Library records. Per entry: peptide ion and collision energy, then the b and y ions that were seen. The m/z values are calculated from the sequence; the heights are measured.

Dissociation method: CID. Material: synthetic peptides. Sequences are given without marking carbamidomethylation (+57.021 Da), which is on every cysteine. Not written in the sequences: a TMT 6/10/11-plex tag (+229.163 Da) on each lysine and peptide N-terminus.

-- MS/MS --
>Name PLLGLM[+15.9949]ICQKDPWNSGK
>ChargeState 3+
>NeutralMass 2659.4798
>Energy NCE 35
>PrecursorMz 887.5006
       m/z Intensität  Zuordnung
--------------------------------
  1143.647         12         b8
  1143.113          6      b16²⁺
  1054.555         18      y14²⁺
  1032.531          6         y7
  1014.065          6      b13²⁺
   917.504         94         y6
   872.499        100      b11²⁺
   870.532          6         b6
   839.443         12      y10²⁺
   814.985         12      b10²⁺
   759.427          6       y9²⁺
   634.372          6         y4
   553.391         12         b3
   520.329          6         y3
   440.307          6         b2
   376.276         12         y1

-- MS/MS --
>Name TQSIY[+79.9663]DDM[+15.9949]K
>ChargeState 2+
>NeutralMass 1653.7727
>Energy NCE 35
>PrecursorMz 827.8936
       m/z Intensität  Zuordnung
--------------------------------
  1279.511          8         b8
  1196.511         21         y7
  1132.476        100         b7
  1109.479          6         y6
  1017.449         66         b6
   996.395         12         y5
   902.422          5         b5
   753.365         11         y4
   662.788          3       y8²⁺
   659.393         15         b4
   638.338         54         y3
   598.759          1       y7²⁺
   555.243          3       y6²⁺
   546.308          9         b3
   523.311         96         y2
   459.276         99         b2
   377.186          4       y4²⁺
   376.276         14         y1
   331.218         11         b1

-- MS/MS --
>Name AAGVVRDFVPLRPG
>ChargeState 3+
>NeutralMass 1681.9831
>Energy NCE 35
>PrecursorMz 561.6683
       m/z Intensität  Zuordnung
--------------------------------
  1144.668          6         b9
   900.494         29         y8
   785.467         56         y7
   755.956          9      b12²⁺
   691.899         29      y13²⁺
   677.906        100      b11²⁺
   656.380          9      y12²⁺
   638.398         24         y6
   627.403         35         b5
   621.364         21      b10²⁺
   578.335          3      y10²⁺
   572.837         79       b9²⁺
   539.330        100         y5
   528.334         50         b4
   523.303         38       b8²⁺
   450.751         50       y8²⁺
   449.769         91       b7²⁺
   442.277          6         y4
   429.266         12         b3
   392.256         41       b6²⁺
   372.244          3         b2
   301.207          9         b1
   270.169          9       y5²⁺
   173.092          9         y2

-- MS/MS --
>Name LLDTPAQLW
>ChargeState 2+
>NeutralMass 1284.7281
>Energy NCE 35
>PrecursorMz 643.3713
       m/z Intensität  Zuordnung
--------------------------------
  1081.646         47         b8
   968.561        100         b7
   840.503         13         b6
   715.377          3         y6
   672.413         50         b4
   614.330         27         y5
   571.365         10         b3
   456.338          3         b2
   446.240          7         y3
   318.181         37         y2
   205.097         13         y1

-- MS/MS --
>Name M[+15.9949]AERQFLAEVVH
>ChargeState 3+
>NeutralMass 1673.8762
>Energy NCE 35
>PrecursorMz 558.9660
       m/z Intensität  Zuordnung
--------------------------------
   760.411        100      b11²⁺
   710.876         79      b10²⁺
   661.342         34       b9²⁺
   596.821          4       b8²⁺
   577.285          1         b3
   367.197          1       b4²⁺
   354.214          1         y3
   255.145          3         y2

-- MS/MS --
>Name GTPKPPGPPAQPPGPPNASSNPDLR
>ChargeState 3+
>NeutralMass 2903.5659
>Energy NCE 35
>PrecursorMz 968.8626
       m/z Intensität  Zuordnung
--------------------------------
  1811.903          2        y18
  1738.005          2        b14
  1714.851          3        y17
  1617.798          1        y16
  1546.761          2        y15
  1486.878         47        b11
  1418.702         52        y14
  1365.734          6      b24²⁺
  1358.820          5        b10
  1321.650         19        y13
  1309.698         39      y24²⁺
  1259.174          5      y23²⁺
  1251.679          1      b22²⁺
  1224.597         11        y12
  1210.648          1      y22²⁺
  1167.575          9        y11
  1146.131          2      b20²⁺
  1093.677         12         b7
  1070.522          5        y10
  1059.099          2      b18²⁺
  1023.580          3      b17²⁺
   934.966          2      y19²⁺
   918.033          2      b15²⁺
   906.455          8      y18²⁺
   869.506          8      b14²⁺
   859.427          4         y8
   842.550         24         b4
   840.995          1      b13²⁺
   792.469          3      b12²⁺
   788.390          5         y7
   743.943        100      b11²⁺
   709.855          2      y14²⁺
   701.358          6         y6
   679.913         17      b10²⁺
   614.326          2         y5
   612.802          1      y12²⁺
   595.869          3       b8²⁺
   547.342         13       b7²⁺
   500.283          3         y4
   470.305          2       b5²⁺
   421.779          4       b4²⁺
   394.698          2       y7²⁺
   388.239          4         b2
   288.203         11         y2

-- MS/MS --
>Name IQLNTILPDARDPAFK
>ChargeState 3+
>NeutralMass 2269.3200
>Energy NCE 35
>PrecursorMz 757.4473
       m/z Intensität  Zuordnung
--------------------------------
  1358.763          5        y10
  1245.679          3         y9
  1237.735         44         b9
  1033.599          2         y7
  1025.656         15         b7
   964.544         12      y15²⁺
   962.562          2         y6
   948.033          6      b15²⁺
   912.572         13         b6
   900.514          8      y14²⁺
   874.499          4      b14²⁺
   843.972          7      y13²⁺
   838.980          3      b13²⁺
   806.461          8         y5
   799.488          6         b5
   790.454         30      b12²⁺
   786.951          5      y12²⁺
   736.427         64      y11²⁺
   732.940         10      b11²⁺
   698.440          9         b4
   691.434         63         y4
   679.885          8      y10²⁺
   623.343          6       y9²⁺
   594.381          4         y3
   584.397          5         b3
   574.817          2       y8²⁺
   523.344          8         y2
   517.303        100       y7²⁺
   481.785          1       y6²⁺
   471.313          6         b2
   376.276         19         y1
   346.221          1       y4²⁺
   343.254         19         b1

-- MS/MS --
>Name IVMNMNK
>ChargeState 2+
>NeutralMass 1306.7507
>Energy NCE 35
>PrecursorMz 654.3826
       m/z Intensität  Zuordnung
--------------------------------
   965.511        100         y6
   932.490         17         b6
   866.443         72         y5
   818.447         18         b5
   735.402         45         y4
   687.406         22         b4
   621.359         57         y3
   573.363         31         b3
   490.319         26         y2
   442.323         41         b2
   376.276         23         y1
   343.254         59         b1

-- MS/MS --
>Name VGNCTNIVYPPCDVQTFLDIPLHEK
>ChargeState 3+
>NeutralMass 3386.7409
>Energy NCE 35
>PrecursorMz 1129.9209
       m/z Intensität  Zuordnung
--------------------------------
  1946.930          1        b15
  1818.872          3        b14
  1719.803          4        b13
  1668.952          2        y12
  1604.776          2        b12
  1569.884          3        y11
  1506.744          6      b24²⁺
  1442.222          7      b23²⁺
  1441.825          8        y10
  1364.714          1      y21²⁺
  1347.693          1        b10
  1340.778          5         y9
  1257.169          1      y19²⁺
  1250.640        100         b9
  1200.627          3      y18²⁺
  1193.709         11         y8
  1151.093         10      y17²⁺
  1087.577         34         b8
  1080.625         15         y7
  1069.561         87      y16²⁺
  1021.035          3      y15²⁺
   988.508         10         b7
   972.509          3      y14²⁺
   965.598         14         y6
   892.493          1      y13²⁺
   875.424          6         b6
   852.514         61         y5
   834.980          4      y12²⁺
   785.446          3      y11²⁺
   761.381          2         b5
   755.461          3         y4
   721.416          2      y10²⁺
   670.892          3       y9²⁺
   660.334          1         b4
   642.377          9         y3
   597.358          2       y8²⁺
   540.816          2       y7²⁺
   505.318          6         y2
   483.303          8       y6²⁺
   426.761          5       y5²⁺
   376.276          6         y1

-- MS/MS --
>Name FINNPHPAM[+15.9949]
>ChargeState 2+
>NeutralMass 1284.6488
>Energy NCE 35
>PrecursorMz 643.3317
       m/z Intensität  Zuordnung
--------------------------------
   952.520        100         b6
   909.425          3         y8
   815.461          4         b5
   796.341          1         y7
   718.409         27         b4
   604.366          4         b3
   568.255          8         y5
   560.809         47       b8²⁺
   525.290          8       b7²⁺
   490.323          3         b2
   476.764         32       b6²⁺
   377.239          3         b1
   334.143         42         y3
   237.090          4         y2

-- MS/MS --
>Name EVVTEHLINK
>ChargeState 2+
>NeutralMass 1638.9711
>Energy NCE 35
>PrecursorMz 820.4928
       m/z Intensität  Zuordnung
--------------------------------
  1281.773         10         y9
  1264.710         11         b9
  1182.704         15         y8
  1150.667         17         b8
  1083.636         25         y7
  1037.583         18         b7
   982.588          9         y6
   924.499         19         b6
   853.546         28         y5
   787.440        100         b5
   716.487         19         y4
   658.397         10         b4
   641.390          7       y9²⁺
   632.859          2       b9²⁺
   603.403         23         y3
   591.856          2       y8²⁺
   575.837          2       b8²⁺
   557.350         17         b3
   542.322          2       y7²⁺
   519.295          1       b7²⁺
   491.798          1       y6²⁺
   490.319         21         y2
   462.753          3       b6²⁺
   458.281         18         b2
   376.276         23         y1
   359.213         14         b1